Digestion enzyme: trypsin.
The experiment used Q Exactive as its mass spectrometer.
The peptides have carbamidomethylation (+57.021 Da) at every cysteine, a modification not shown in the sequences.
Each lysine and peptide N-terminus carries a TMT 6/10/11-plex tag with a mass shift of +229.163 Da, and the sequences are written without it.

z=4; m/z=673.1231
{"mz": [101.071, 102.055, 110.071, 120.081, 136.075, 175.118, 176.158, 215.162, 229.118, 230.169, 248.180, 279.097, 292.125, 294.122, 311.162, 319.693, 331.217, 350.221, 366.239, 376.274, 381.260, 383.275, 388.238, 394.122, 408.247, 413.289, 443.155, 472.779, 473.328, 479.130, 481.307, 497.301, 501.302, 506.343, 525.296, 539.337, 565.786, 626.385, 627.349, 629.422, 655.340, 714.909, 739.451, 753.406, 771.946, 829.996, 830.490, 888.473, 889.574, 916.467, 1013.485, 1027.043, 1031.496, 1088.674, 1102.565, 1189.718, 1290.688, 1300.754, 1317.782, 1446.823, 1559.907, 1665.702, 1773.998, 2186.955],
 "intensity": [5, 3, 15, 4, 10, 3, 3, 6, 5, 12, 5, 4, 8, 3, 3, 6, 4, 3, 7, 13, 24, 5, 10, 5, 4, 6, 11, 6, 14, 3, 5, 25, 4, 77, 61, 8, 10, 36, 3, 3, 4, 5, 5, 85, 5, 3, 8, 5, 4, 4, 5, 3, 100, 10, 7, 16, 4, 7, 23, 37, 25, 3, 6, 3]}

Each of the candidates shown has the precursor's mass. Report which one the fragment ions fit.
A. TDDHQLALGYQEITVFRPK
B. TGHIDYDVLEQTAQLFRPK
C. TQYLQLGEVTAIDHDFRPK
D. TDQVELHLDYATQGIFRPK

Candidate B. The counts of b and y ions that match are 4 for A, 19 for B, 4 for C and 5 for D.

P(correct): 0.99
Interpreted peaks:
imm Q 101.071
imm E 102.055
imm H 110.071
imm F 120.081
imm Y 136.075
internal-ID 229.118
cleaved tag 230.169
internal-DY 279.097
b4++ 319.693
b1 331.217
y1 376.274
b2 388.238
internal-DYD 394.122
y2 473.328
a3 497.301
b3 525.296
b8++ 565.786
y3 629.422
y10-H2O++ 714.909
b5 753.406
y11-NH3++ 771.946
y12++ 829.996
a6 888.473
y5 889.574
b6 916.467
b7-H2O 1013.485
b7 1031.496
y7 1088.674
y8 1189.718
y9-NH3 1300.754
y9 1317.782
y10 1446.823
y11 1559.907
y13 1773.998